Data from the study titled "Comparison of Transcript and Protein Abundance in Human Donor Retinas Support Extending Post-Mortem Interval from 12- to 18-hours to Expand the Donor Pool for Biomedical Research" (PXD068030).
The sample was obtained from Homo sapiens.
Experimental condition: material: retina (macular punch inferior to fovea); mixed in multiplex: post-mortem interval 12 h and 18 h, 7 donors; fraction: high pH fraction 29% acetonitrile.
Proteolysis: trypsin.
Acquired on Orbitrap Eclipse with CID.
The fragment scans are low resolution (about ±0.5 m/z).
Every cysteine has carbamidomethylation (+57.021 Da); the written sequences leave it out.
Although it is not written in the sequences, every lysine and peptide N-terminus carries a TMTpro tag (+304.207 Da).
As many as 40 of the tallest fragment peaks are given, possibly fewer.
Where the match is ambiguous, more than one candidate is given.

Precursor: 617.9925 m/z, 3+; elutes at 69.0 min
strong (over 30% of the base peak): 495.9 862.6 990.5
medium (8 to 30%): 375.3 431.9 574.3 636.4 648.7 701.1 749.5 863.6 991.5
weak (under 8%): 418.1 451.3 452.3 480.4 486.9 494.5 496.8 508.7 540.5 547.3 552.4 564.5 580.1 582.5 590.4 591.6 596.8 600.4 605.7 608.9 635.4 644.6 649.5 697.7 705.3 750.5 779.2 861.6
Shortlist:
- MTVIIPGMSAENER (probable)
Modified residues: only the fixed ones | Error: +0.1 ppm | Cleavages seen: 6 of 13 | Species: Homo sapiens
Fragment ions:
- b4^2, 375.3
- y3, 418.1
- b5^2, 431.9
- y9^2, 495.9
- y4, 547.3
- y10^2, 552.4
- b8^2, 574.3
- b3, 636.4
- y6, 705.3
- b4, 749.5
- b4 iso1, 750.5
- b5, 862.6
- b5 iso1, 863.6
- y9, 990.5
- y9 iso1, 991.5